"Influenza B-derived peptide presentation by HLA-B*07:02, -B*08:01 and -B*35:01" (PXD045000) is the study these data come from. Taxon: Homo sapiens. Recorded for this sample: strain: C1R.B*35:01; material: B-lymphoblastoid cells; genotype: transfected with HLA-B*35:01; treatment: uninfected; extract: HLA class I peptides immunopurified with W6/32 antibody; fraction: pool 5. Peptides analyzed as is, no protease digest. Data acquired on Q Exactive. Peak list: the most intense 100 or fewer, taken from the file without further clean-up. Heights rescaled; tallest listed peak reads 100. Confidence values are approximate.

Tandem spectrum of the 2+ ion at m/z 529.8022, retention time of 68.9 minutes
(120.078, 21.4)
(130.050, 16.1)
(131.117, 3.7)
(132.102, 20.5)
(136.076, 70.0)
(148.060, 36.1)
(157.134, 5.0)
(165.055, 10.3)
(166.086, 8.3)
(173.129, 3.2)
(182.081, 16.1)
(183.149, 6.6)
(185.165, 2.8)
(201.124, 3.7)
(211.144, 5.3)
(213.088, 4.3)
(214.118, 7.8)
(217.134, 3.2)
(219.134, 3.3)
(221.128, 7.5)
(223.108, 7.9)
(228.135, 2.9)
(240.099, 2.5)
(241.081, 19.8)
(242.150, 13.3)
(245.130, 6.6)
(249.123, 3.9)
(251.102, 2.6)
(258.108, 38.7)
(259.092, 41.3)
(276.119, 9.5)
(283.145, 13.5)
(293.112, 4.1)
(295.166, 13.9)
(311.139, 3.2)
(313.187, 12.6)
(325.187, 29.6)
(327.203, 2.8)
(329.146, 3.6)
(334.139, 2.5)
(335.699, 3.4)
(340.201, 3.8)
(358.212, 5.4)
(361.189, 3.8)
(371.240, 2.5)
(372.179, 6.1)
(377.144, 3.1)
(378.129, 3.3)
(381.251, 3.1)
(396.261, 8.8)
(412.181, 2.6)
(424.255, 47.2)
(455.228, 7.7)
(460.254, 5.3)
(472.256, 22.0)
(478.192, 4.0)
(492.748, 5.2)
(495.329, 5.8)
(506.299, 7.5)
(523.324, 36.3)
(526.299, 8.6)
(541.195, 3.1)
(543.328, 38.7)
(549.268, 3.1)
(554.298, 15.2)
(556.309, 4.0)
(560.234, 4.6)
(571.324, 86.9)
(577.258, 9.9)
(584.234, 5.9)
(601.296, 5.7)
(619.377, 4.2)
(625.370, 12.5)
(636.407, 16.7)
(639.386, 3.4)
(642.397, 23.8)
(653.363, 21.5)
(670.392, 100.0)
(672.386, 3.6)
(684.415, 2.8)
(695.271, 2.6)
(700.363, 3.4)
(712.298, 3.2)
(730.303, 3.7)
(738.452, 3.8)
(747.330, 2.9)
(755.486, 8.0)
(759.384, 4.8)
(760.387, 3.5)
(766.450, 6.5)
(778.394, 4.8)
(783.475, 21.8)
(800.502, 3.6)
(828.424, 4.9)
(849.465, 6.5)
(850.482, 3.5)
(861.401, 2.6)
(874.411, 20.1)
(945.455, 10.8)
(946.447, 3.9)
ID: FPINVVIQE
ID confidence: 0.99
PTMs: none
Elemental formula: C50H79N11O14
Precursor mass error: +8.5 ppm
Intensity explained: 60%
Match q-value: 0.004
Source protein: Large ribosomal subunit protein uL6 (RPL9, P32969)
Organism: Homo sapiens
Order taken from the database: F1-P2
Fragment annotation: y1 148.060; y2 276.119; b2 245.130; b3 358.212; b4 472.256; b5 571.324; b6 670.392; b7 783.475; y1-18 130.050; y2-18 258.108; y2-17 259.092; y3-17 372.179; b3-18 340.201; b4-17 455.228; b5-17 554.298; b6-17 653.363; b7-17 766.450; a2 217.134; a5 543.328; a6 642.397; a7 755.486; int PI-28 183.149; int PI 211.144; int NV 214.118; int IN 228.135; int IQ 242.150; int NVV 313.187; int PIN 325.187; int INV 327.203; int PINV 424.255; int PINVV 523.324; int PINVVI 636.407